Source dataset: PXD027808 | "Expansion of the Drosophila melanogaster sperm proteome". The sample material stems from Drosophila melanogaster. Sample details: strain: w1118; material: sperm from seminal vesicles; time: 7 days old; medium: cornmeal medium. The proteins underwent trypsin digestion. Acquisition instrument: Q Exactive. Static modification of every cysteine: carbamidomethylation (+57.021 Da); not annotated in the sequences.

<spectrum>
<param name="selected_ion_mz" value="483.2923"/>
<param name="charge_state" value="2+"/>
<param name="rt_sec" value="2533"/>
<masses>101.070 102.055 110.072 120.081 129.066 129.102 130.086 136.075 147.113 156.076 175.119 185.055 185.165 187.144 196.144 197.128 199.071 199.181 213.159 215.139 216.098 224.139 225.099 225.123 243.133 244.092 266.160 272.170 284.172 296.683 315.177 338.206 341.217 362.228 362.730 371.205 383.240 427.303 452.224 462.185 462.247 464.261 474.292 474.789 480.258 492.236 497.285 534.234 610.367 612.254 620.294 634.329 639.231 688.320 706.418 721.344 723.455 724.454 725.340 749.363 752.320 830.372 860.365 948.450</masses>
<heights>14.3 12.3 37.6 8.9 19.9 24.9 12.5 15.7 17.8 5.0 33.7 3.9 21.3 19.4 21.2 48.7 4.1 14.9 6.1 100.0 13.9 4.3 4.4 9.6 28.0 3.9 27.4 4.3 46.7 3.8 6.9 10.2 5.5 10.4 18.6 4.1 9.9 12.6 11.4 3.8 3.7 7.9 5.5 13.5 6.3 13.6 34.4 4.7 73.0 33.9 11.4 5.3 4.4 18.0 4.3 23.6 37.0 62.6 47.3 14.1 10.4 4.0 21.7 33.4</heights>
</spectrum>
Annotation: y1 +K 147.11, y2 +H 284.17, y3 +V 383.24, y4 +N 497.29, y5 +L 610.37, y6 +I 723.46, y6^2 362.23, b2 +EI 243.13, y1-H2O 129.10, y1-NH3 130.09, y2-H2O 266.16, y4-NH3 480.26, y6-NH3 706.42, b2-H2O 225.12, b3-H2O 338.21, a1 102.06, a2 215.14, precursor-H2O^2 474.29, internal ILN 341.22, internal LNVH 464.26, imm(H) 110.07
Candidate: EIILNVHK (confidence 99%)
Share of listed intensity explained: 44% | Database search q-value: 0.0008 | Observed mass: 964.570 Da